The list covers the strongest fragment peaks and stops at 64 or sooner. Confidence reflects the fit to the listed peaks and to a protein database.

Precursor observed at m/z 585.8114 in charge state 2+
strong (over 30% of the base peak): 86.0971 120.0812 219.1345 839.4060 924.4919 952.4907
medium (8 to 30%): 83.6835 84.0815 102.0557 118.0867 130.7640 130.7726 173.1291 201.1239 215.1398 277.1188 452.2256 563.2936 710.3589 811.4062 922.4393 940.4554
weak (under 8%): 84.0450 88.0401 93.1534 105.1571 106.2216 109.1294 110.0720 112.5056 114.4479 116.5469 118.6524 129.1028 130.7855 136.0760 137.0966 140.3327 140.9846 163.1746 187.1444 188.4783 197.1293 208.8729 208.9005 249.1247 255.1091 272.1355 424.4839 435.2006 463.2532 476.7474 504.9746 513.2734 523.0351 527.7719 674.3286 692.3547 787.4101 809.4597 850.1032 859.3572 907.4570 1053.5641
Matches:
  DRYKFEITV (0.99)
Modified residues: none
Precursor error: +0.1 ppm
Explained intensity: 70%
Backbone bonds with an ion: 7 of 8
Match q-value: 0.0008
Source protein: Wolframin (WFS1, O76024)
Taxon: Homo sapiens
Fragment ions:
  84.05 immonium E-18
  84.08 immonium K-17
  86.10 immonium L/I
  88.04 a1
  102.06 immonium E
  118.09 y1
  120.08 immonium F
  136.08 immonium Y
  187.14 internal IT-28
  197.13 internal IT-18
  201.12 y2-18
  215.14 internal IT
  219.13 y2
  249.12 internal FE-28
  255.11 b2-17
  272.14 b2
  277.12 internal FE
  435.20 b3
  476.75 b7^2
  563.29 b4
  692.35 b5-18
  710.36 b5
  811.41 a6
  839.41 b6
  924.49 a7
  952.49 b7

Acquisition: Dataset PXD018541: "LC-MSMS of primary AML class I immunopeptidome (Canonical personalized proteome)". Derived from Homo sapiens. Conditions of this sample: material: leukemic blasts; clinical group: acute myeloid leukemia; extract: MHC class I peptides. Undigested sample; no protease applied. The data come from Q Exactive HF.